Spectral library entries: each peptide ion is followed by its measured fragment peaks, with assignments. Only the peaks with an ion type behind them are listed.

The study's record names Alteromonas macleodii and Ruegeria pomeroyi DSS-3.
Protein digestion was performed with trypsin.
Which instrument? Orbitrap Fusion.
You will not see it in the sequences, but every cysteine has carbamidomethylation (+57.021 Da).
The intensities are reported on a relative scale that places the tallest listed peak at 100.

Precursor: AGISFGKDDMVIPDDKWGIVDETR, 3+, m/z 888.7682
175.119 <50.8> [y1],
276.166 <36.9> [y2],
311.171 <14.6> [b4-H2O],
328.114 <23.1> [int PDD],
329.181 <13.9> [b4],
405.211 <24.1> [y3],
456.208 <47.6> [int PDDK],
520.231 <12.7> [y4],
619.304 <19.9> [y5],
715.848 <62.3> [y12(2+)],
759.367 <15.3> [b8-NH3],
789.410 <90.4> [y7],
891.421 <12.8> [b9],
975.489 <86.3> [y8],
993.469 <14.1> [y17-H2O(2+)],
1022.461 <32.4> [b10],
1103.579 <23.4> [y9],
1121.532 <38.1> [b11],
1218.609 <13.9> [y10],
1234.614 <35.8> [b12],
1430.691 <100.0> [y12]
Assignment confidence: very high

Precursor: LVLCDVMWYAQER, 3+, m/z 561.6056
159.092 <100.0> [Imm-W],
175.119 <52.0> [y1],
185.165 <51.7> [a2],
213.160 <34.5> [b2],
304.161 <9.3> [y2],
326.244 <9.6> [b3],
375.133 <20.7> [int CDV],
389.149 <32.8> [int LCD],
415.194 <9.9> [y3-NH3],
432.220 <29.0> [y3],
488.217 <18.3> [int VLCD],
492.223 <9.2> [y7(2+)],
503.257 <92.4> [y4],
601.301 <12.0> [b5],
666.320 <97.2> [y5],
700.368 <9.8> [b6],
852.400 <54.2> [y6],
983.438 <16.0> [y7]
Assignment confidence: very high

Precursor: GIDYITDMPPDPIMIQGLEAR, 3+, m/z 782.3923
171.112 <32.7> [b2],
175.119 <66.0> [y1],
246.155 <34.8> [y2],
286.139 <29.8> [b3],
310.138 <34.8> [int PPD],
449.201 <10.4> [b4],
520.275 <28.2> [int PPDPI],
545.302 <75.2> [y5],
564.316 <10.4> [y10(2+)],
673.365 <51.0> [y6],
718.879 <100.0> [y13(2+)],
786.446 <43.4> [y7],
917.487 <66.4> [y8],
1127.621 <36.1> [y10],
1339.696 <11.1> [y12]
Assignment confidence: high

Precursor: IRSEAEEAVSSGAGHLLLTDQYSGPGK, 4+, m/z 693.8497
187.107 <19.6> [y2-NH3],
301.186 <32.3> [y3],
358.207 <34.9> [y4],
408.197 <16.1> [b7(2+)],
445.240 <28.0> [y5],
557.308 <19.3> [b5],
608.300 <20.9> [y6],
686.345 <37.9> [b6],
815.387 <69.0> [b7],
858.434 <18.4> [a8],
886.426 <100.0> [b8],
894.453 <40.7> [y18(2+)],
952.434 <22.7> [y9],
985.481 <19.5> [b9],
1065.521 <26.1> [y10],
1074.528 <25.3> [b21-NH3(2+)],
1178.609 <31.7> [y11],
1291.679 <20.8> [y12]
Assignment confidence: very high